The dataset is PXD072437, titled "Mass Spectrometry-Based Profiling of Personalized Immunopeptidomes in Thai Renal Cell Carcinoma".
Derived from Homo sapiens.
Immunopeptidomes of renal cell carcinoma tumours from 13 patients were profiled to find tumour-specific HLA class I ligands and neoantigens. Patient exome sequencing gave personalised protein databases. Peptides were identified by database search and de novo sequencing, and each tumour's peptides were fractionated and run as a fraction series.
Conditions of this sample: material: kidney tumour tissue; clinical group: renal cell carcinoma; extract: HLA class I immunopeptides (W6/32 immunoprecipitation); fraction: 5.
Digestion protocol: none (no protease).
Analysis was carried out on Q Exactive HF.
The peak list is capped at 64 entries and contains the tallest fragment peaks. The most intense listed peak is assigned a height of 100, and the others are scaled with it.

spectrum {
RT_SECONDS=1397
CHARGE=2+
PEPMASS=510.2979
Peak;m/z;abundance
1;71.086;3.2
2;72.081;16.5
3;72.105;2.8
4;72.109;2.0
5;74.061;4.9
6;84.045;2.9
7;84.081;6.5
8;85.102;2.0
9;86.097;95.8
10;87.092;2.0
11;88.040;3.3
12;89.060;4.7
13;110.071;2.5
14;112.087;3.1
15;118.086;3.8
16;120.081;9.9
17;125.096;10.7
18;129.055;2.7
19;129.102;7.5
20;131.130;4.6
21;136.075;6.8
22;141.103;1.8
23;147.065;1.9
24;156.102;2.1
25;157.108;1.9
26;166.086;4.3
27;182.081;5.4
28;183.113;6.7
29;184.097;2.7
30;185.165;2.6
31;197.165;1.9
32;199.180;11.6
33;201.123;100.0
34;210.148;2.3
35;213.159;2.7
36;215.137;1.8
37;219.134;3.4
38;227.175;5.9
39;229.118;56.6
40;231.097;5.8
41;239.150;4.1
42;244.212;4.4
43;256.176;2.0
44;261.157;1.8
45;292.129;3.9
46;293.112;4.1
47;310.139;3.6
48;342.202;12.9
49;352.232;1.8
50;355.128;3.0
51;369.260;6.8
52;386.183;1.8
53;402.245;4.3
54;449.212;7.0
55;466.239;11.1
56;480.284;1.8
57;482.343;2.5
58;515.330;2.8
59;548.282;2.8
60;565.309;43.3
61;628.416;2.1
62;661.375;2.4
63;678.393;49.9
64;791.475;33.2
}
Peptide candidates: {"DLLLVRQY": "99%"}
Formula: C47H78N12O13 | Mass error: +0.1 ppm | Cleavages seen: 6 of 7 | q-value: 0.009 | Taxon: Homo sapiens | Observed mass: 1018.581 Da
Interpreted peaks:
| m/z | ion |
|---|---|
| 72.081 | Imm-V |
| 84.045 | Imm-Q-17 |
| 86.097 | Imm-L/I |
| 88.040 | a1 |
| 112.087 | Imm-R-17 |
| 136.075 | Imm-Y |
| 182.081 | y1 |
| 185.165 | int. LV-28 |
| 199.180 | int. LL-28 |
| 201.123 | a2 |
| 213.159 | int. LV |
| 227.175 | int. LL |
| 229.118 | b2 |
| 256.176 | int. VR |
| 292.129 | y2-18 |
| 293.112 | y2-17 |
| 310.139 | y2 |
| 342.202 | b3 |
| 369.260 | int. LVR |
| 449.212 | y3-17 |
| 466.239 | y3 |
| 482.343 | int. LLVR |
| 548.282 | y4-17 |
| 565.309 | y4 |
| 678.393 | y5 |
| 791.475 | y6 |